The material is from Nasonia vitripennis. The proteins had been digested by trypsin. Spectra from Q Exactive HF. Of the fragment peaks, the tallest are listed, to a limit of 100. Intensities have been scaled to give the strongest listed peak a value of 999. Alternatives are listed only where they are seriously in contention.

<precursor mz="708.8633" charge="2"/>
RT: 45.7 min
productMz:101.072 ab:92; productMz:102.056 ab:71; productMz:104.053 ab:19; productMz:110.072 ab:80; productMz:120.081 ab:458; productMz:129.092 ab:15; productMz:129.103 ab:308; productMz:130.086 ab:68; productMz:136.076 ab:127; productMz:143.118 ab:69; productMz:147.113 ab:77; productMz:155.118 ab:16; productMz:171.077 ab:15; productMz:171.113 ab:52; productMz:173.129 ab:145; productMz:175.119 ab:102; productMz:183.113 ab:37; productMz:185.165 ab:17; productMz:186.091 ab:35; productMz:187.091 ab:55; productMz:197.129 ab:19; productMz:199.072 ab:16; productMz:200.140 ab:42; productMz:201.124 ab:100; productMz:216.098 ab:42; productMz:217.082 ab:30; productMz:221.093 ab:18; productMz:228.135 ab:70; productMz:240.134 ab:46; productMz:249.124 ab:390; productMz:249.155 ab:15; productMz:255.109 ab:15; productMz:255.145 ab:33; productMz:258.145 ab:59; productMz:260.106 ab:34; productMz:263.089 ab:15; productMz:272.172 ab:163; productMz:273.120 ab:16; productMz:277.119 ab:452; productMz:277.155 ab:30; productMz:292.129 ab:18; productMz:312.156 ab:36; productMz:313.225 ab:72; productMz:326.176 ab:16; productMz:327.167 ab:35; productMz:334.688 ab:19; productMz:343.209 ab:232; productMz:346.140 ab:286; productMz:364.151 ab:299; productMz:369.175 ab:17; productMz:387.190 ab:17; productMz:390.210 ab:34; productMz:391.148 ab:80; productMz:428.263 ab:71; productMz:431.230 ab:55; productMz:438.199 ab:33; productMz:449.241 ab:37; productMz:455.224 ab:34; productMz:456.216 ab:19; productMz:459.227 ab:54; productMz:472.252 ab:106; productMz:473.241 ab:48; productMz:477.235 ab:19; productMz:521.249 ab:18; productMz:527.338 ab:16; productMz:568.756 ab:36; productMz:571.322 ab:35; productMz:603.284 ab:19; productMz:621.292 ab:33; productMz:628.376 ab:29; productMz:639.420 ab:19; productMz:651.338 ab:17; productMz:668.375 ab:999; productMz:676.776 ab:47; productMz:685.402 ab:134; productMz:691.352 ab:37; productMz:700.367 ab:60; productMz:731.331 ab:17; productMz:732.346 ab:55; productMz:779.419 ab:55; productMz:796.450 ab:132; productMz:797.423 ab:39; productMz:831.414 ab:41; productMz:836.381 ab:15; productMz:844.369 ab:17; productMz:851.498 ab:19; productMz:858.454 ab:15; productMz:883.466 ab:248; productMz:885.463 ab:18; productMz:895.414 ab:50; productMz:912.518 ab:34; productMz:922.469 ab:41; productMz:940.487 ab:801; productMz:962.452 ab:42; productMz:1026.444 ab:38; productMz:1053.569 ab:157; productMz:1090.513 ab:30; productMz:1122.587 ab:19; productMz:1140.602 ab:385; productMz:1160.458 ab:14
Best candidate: FESLGSQPVEAPR (confidence 90%)
Modifications: none | Formula: C62H97N17O21 | Error: +5.3 ppm | Intensity explained: 71% | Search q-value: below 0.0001 | Precursor neutral mass: 1415.712 Da
Identified fragments:
m/z 101.072: imm. Q
m/z 102.056: imm. E
m/z 120.081: imm. F
m/z 143.118: int(LG-CO)
m/z 171.113: int(LG)
m/z 173.129: int(SL-CO)
m/z 175.119: y1+
m/z 183.113: int(SL-H2O)
m/z 197.129: int(PV)
m/z 199.072: int(ES-H2O)
m/z 201.124: int(SL)
m/z 216.098: int(SQ)
m/z 217.082: int(ES)
m/z 240.134: int(SLG-H2O)
m/z 249.124: a2+
m/z 255.109: int(GSQ-H2O)
m/z 255.145: y2-NH3+
m/z 258.145: int(SLG)
m/z 272.172: y2+
m/z 273.120: int(GSQ)
m/z 277.119: b2+
m/z 334.688: y6++
m/z 343.209: y3+
m/z 346.140: b3-H2O+
m/z 364.151: b3+
m/z 387.190: int(ESLG)
m/z 390.210: y7-NH3++
m/z 449.241: a4+
m/z 455.224: y4-NH3+
m/z 459.227: b4-H2O+
m/z 472.252: y4+
m/z 477.235: b4+
m/z 571.322: y5+
m/z 603.284: b6-H2O+
m/z 621.292: b6+
m/z 668.375: y6+
m/z 731.331: b7-H2O+
m/z 883.466: y8+
m/z 922.469: y9-H2O+
m/z 940.487: y9+
m/z 1053.569: y10+
m/z 1122.587: y11-H2O+
m/z 1140.602: y11+